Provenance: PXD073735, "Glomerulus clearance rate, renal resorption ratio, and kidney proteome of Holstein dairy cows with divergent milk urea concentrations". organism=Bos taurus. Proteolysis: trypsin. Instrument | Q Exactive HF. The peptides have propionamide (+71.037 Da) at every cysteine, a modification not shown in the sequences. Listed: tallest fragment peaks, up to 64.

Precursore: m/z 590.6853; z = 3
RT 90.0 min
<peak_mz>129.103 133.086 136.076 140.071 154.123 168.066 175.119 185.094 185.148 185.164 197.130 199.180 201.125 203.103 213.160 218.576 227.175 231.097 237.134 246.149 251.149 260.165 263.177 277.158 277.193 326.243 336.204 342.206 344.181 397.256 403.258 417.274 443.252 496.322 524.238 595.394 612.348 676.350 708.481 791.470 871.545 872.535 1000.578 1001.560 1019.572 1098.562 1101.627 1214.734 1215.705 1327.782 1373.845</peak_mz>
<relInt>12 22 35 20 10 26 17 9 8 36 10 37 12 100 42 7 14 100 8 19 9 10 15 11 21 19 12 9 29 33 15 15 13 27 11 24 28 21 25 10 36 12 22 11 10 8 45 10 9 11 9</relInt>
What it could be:
#1 TELVLLTEYLVVHLK, 99%
Monoisotopic mass: 1769.0339 Da | Mass error: +0.1 ppm | Bond coverage: 11 of 14 | From protein: Aminopeptidase N (ANPEP, P79098) | Location: 150-164 | Residues the ladder does not order: T1-E2, H13-K15
Fragment matches: 203.103 = a2, 231.097 = b2, 1101.627 = y9, 213.160 = int(LV), 199.180 = int(LL-CO), 871.545 = y7, 185.164 = int(LV-CO), 136.076 = imm Y, 397.256 = y3, 344.181 = b3, 496.322 = y4, 708.481 = y6, 595.394 = y5, 1000.578 = y8, 326.243 = int(LVL), 227.175 = int(LL), 443.252 = b4, 129.103 = y1-H2O, 336.204 = int(VVH), 1327.782 = y11, 1214.734 = y10, 251.149 = int(HL), 237.134 = int(VH)